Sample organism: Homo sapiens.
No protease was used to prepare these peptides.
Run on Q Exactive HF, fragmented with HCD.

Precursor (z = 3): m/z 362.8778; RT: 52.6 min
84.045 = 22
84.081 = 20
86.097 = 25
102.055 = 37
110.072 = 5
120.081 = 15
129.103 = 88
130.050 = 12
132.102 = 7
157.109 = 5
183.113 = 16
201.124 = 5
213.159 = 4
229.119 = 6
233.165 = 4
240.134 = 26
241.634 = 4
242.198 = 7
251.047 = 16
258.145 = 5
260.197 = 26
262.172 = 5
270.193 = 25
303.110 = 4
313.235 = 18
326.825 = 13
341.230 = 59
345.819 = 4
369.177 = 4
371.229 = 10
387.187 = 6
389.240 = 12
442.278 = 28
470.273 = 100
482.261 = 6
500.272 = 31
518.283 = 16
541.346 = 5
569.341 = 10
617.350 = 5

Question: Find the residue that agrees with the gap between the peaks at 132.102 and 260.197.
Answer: A residue mass of 128.095, that of lysine (K), matches the observed gap of 128.095.

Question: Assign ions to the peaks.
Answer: 132.102 y1 +L, 260.197 y2 +K, 389.240 y3 +E, 518.283 y4 +E, 617.350 y5 +V, 270.193 b2 +RL, 341.230 b3 +A, 470.273 b4 +E, 569.341 b5 +V, 371.229 y3-H2O, 500.272 y4-H2O, 242.198 a2, 313.235 a3, 442.278 a4, 541.346 a5, 201.124 int. EV-CO, 229.119 int. EV, 240.134 int. EK-H2O, 258.145 int. EK, 369.177 int. EEK-H2O, 387.187 int. EEK, 84.045 Imm-E-H2O, 84.081 Imm-K-NH3, 86.097 Imm-L/I, 102.055 Imm-E

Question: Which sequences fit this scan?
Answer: RLAEVEEKL
Certainty: 0.99

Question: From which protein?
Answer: Centromere-associated protein E (CENPE, Q02224), residues 1121 to 1129.

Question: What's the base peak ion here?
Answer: m/z 470.273 is labelled b4, which refers to the first 4 residues (RLAE), charge 1+.

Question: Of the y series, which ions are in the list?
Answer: y1, y2, y3, y4 and y5.

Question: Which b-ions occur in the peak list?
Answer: b2, b3, b4 and b5.